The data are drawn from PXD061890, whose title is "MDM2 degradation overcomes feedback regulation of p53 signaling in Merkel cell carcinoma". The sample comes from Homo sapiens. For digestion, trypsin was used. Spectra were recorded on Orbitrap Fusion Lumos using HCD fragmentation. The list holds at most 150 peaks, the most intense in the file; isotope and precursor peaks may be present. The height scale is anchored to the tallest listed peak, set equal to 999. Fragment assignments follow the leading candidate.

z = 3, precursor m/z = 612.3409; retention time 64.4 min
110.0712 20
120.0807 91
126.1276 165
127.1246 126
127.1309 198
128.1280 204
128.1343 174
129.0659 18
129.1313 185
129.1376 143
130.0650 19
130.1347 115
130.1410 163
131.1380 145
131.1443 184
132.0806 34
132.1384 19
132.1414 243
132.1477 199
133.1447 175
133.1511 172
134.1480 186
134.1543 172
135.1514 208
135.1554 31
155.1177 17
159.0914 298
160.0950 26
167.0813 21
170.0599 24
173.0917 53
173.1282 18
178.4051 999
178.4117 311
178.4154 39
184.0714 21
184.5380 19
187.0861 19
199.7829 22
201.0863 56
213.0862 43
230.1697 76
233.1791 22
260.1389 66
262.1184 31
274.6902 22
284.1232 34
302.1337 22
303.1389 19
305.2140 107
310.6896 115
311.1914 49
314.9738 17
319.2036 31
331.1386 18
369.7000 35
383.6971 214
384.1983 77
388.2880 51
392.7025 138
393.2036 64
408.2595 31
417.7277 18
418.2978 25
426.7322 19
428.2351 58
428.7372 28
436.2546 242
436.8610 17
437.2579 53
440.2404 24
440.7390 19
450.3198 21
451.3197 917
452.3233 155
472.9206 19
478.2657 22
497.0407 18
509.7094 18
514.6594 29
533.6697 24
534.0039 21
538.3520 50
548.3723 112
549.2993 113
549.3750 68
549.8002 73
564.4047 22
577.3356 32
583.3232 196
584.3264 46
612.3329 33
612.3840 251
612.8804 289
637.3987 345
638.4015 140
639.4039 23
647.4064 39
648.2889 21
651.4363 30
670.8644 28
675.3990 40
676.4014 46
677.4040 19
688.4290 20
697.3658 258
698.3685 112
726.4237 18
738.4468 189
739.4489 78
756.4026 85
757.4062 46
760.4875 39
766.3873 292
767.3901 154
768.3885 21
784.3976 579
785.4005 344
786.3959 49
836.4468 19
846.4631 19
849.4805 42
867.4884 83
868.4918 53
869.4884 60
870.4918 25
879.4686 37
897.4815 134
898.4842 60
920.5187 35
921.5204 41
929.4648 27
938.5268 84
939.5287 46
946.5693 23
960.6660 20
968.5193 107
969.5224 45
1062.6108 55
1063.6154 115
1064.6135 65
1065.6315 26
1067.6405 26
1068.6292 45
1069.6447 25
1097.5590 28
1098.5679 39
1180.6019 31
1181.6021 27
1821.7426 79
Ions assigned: 451.3197 (y1+ +K[+304.2071]); 637.3987 (y2+ +W); 319.2036 (y2++); 738.4468 (y3+ +T); 867.4884 (y4+ +E); 938.5268 (y5+ +A); 436.2546 (b1+ +[+304.2071]-M); 583.3232 (b2+ +F); 697.3658 (b3+ +N); 784.3976 (b4+ +S); 897.4815 (b5+ +I); 968.5193 (b6+ +A); 1097.5590 (b7+ +E); 310.6896 (y2-NH3++); 849.4805 (y4-H2O+); 920.5187 (y5-H2O+); 766.3873 (b4-H2O+); 879.4686 (b5-H2O+); 1180.6019 (b8-H2O+); 408.2595 (a1+); 756.4026 (a4+); 869.4884 (a5+); 173.0917 (internal AE-CO); 201.0863 (internal AE); 262.1184 (internal FN); 284.1232 (internal AET-H2O); 302.1337 (internal AET); 120.0807 (immonium F); 159.0914 (immonium W); 305.2140 (tag ion); 126.1276 (tag reporter); 127.1246 (tag reporter); 127.1309 (tag reporter); 128.1280 (tag reporter); 128.1343 (tag reporter); 129.1313 (tag reporter); 129.1376 (tag reporter); 130.1347 (tag reporter); 130.1410 (tag reporter); 131.1380 (tag reporter); 131.1443 (tag reporter); 132.1384 (tag reporter); 132.1414 (tag reporter); 132.1477 (tag reporter); 133.1447 (tag reporter); 133.1511 (tag reporter); 134.1480 (tag reporter); 134.1543 (tag reporter); 135.1514 (tag reporter); 135.1554 (tag reporter); 160.0950 (immonium W isotope); 311.1914 (y2-NH3++ isotope); 437.2579 (b1+ isotope); 452.3233 (y1+ isotope); 584.3264 (b2+ isotope); 638.4015 (y2+ isotope); 639.4039 (y2+ 2nd isotope); 698.3685 (b3+ isotope); 739.4489 (y3+ isotope); 757.4062 (a4+ isotope); 767.3901 (b4-H2O+ isotope); 768.3885 (b4-H2O+ 2nd isotope); 785.4005 (b4+ isotope); 868.4918 (y4+ isotope); 870.4918 (a5+ isotope); 898.4842 (b5+ isotope); 921.5204 (y5-H2O+ isotope); 939.5287 (y5+ isotope); 969.5224 (b6+ isotope); 1181.6021 (b8-H2O+ isotope)
Possible sequences:
#1 [+304.2071]-MFNSIAETWK[+304.2071]: firm
Modified residues: a TMTpro tag on the N-terminus and a TMTpro tag on K10 | Chemical formula: C72[13C]14H133N15[15N]4O22S | Error: +3.5 ppm | Intensity explained: 66% | Backbone bonds with an ion: 9 of 9 | From protein: Protein FAN (NSMAF, Q92636) | Residues whose order the peaks leave open: none